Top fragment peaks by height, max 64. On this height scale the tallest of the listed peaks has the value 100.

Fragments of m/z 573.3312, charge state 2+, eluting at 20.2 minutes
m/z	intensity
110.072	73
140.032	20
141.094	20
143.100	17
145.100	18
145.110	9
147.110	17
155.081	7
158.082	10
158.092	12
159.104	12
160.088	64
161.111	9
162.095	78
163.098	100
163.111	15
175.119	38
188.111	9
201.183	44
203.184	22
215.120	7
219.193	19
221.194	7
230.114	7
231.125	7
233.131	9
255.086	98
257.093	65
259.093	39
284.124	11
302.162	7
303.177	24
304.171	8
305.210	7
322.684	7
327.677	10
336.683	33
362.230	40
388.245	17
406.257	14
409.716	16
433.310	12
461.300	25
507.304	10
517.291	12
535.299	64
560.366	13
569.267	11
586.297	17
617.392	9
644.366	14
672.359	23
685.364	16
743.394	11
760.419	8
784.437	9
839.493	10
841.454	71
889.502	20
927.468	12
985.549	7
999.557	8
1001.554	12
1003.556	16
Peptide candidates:
#1 (itraq8)-GVVGPQ(deam)GAR: secure
PTMs: an iTRAQ 8-plex tag on the N-terminus and deamidation on Q6
Formula: C42[13C]7H84N15[15N]O15
Monoisotopic mass: 1144.6507 Da
Mass error: -2.5 ppm
Intensity explained: 16%
Backbone bonds with an ion: 6 of 8
Species: Homo sapiens
Observed mass: 1144.648 Da
Fragment matches: y1 175.12 | y3 303.18 | y6 586.30 | y7 685.36 | y8 784.44 | b1 362.23 | b2 461.30 | b3 560.37 | b4 617.39 | y1-NH3 158.09 | y6-NH3 569.27 | a2 433.31

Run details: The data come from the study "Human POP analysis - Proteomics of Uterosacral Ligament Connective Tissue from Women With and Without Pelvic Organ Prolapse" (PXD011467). The sample comes from Homo sapiens. The sample: material: uterosacral ligament connective tissue. Peptides were generated by digestion with trypsin. The spectra were recorded on Q Exactive.